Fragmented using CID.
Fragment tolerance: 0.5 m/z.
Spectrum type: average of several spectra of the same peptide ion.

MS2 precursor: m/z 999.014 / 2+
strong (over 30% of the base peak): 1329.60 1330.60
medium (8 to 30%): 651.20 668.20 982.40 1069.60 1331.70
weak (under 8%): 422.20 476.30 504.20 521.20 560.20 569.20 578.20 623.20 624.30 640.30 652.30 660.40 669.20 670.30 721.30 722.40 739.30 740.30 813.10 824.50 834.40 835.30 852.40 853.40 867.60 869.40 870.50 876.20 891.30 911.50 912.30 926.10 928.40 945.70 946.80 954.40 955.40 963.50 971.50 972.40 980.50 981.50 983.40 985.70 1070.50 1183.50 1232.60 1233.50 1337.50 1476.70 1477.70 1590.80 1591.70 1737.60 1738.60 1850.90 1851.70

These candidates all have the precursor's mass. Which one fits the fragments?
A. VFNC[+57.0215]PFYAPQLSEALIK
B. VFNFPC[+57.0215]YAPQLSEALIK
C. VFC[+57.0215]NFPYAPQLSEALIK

C

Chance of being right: 99%
Assigned peaks:
660.40	y6
1069.60	y10
1232.60	y11
1329.60	y12
1476.70	y13
1590.80	y14
521.20	b4
668.20	b5
928.40	b7
1337.50	b11
1850.90	b16
980.50	y9-18
504.20	b4-17
651.20	b5-17
982.40	b8-17
640.30	a5
652.30	b5-17 M+1
669.20	b5 M+1
983.40	b8-17 M+1
1070.50	y10 M+1
1233.50	y11 M+1
1330.60	y12 M+1
1477.70	y13 M+1
1591.70	y14 M+1